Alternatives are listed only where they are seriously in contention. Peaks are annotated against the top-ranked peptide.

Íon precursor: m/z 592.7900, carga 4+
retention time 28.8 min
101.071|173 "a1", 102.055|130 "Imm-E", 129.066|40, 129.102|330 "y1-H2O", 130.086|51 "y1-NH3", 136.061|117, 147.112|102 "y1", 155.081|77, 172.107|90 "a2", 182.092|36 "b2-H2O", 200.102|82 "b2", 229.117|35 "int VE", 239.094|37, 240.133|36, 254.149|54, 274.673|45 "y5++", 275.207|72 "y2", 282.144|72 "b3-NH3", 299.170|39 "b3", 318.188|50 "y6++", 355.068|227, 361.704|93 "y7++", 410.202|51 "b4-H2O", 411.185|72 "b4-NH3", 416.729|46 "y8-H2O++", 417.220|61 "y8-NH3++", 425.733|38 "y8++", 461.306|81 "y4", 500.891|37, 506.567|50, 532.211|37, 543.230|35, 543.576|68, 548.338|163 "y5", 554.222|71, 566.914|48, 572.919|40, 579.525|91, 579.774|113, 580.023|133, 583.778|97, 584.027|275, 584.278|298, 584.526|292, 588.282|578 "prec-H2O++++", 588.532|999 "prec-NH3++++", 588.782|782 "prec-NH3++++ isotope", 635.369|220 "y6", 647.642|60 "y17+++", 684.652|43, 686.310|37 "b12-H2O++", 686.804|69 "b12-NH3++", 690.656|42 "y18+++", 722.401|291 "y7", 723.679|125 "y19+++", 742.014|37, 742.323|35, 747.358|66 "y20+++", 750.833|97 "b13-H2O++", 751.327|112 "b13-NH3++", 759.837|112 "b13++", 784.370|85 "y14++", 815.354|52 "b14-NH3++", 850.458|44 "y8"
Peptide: QAVEMKNDKSEEEQSSSSVKK, probability 99%
Calculated monoisotopic mass: 2367.1224 Da
Precursor mass error: +3.6 ppm
Matched intensity: 70%
Bond coverage: 12 of 20
Protein: Heterogeneous nuclear ribonucleoproteins C1/C2 (HNRNPC, P07910)
Residues: 224-244
Organism: Homo sapiens
Order taken from the database: M5-N7, D8-E13, S18-V19

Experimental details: Sample species: Homo sapiens. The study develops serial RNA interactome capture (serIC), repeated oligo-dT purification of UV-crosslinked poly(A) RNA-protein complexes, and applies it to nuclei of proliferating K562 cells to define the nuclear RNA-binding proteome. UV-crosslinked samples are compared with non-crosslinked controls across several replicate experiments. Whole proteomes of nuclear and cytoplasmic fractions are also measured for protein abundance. Experimental condition: strain: K562; material: nuclei; treatment: UV crosslinking; dose: 0.4 J/cm2 UVC; extract: serial poly(A) RNA interactome capture; method: nanoLC-MS/MS Q Exactive Plus, data-dependent; fraction: strong anion exchange pH 11. Protease for the digest: trypsin. Ion dissociation was performed by HCD.